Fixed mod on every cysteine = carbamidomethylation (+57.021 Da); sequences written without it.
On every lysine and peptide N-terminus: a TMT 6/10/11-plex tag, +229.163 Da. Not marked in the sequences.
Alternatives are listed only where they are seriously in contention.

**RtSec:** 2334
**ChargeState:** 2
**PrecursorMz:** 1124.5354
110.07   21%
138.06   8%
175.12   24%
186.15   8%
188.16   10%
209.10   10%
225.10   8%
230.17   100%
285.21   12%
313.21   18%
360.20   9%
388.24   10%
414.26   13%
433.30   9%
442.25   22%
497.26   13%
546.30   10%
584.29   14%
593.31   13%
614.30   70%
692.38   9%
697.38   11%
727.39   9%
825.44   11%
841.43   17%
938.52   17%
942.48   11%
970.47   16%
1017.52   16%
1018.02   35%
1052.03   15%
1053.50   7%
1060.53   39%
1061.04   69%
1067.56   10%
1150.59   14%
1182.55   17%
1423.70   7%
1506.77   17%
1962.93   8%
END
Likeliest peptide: M[+15.9949]EGDLNEM[+15.9949]EIQLSHANR
Confidence: high
Error: +4.4 ppm | Backbone bonds with an ion: 8 of 16 | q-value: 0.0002 | Order taken from the database: M1-M8, A15-N16
Assigned peaks: 175.12 y1, 360.20 y3, 497.26 y4, 584.29 y5, 697.38 y6, 825.44 y7, 938.52 y8, 1067.56 y9, 1150.59 y10-CH4SO, 1506.77 y13-CH4SO, 442.25 b2-CH4SO, 614.30 b4-CH4SO, 727.39 b5-CH4SO, 841.43 b6-CH4SO, 970.47 b7-CH4SO, 110.07 H immonium, 230.17 tag ion

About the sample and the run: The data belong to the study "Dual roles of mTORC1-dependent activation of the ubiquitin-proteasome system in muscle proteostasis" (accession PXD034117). The sample derives from Mus musculus. Sample details: material: skeletal muscle. Proteins were subjected to digestion with trypsin. Instrument | Q Exactive HF.